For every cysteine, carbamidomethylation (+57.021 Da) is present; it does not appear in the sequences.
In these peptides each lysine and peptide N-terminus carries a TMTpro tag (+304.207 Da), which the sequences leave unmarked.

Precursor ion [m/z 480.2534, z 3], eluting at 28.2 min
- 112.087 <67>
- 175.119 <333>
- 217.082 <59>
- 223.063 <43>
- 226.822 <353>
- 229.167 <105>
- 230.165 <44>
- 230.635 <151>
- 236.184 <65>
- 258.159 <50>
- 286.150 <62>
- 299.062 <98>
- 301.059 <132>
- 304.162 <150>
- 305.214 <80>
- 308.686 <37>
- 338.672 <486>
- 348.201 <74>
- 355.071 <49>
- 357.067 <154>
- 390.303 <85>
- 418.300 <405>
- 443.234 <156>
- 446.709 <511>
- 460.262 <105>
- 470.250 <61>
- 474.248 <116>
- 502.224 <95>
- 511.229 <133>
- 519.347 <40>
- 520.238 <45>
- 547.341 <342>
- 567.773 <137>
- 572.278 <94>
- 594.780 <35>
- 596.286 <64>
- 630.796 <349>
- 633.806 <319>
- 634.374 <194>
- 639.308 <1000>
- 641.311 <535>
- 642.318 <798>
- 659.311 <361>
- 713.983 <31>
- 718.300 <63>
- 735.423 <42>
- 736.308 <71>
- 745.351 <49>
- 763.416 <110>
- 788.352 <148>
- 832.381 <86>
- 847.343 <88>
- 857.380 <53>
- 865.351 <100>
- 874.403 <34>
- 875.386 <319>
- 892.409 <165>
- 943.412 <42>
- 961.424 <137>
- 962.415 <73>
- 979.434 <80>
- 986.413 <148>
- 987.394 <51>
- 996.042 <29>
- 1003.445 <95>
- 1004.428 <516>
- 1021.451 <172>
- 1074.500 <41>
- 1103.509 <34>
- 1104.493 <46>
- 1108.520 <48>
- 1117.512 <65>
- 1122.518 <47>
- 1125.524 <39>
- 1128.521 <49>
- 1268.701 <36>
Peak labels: 112.087 imm(R-NH3); 175.119 y1; 217.082 int(ES); 230.635 y3^2+; 286.150 y2-H2O; 304.162 y2; 305.214 intact tag; 338.672 y5^2+; 390.303 a1; 418.300 b1; 443.234 y3-NH3; 446.709 y7^2+; 460.262 y3; 474.248 precursor-H2O^3+; 502.224 y8-H2O^2+; 511.229 y8^2+; 519.347 a2; 547.341 b2; 572.278 y4-NH3; 634.374 b3; 659.311 y5-NH3; 735.423 a4; 763.416 b4; 788.352 y6-NH3; 874.403 y7-H2O; 875.386 y7-NH3; 892.409 y7; 1003.445 y8-H2O; 1004.428 y8-NH3; 1021.451 y8
Possible peptides:
* IESESERER	99%
Modifications: only the fixed ones | Matched intensity: 48% | Order taken from the database: S5-E6

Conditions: The proteins had been digested by trypsin. MS instrument: Orbitrap Fusion Lumos.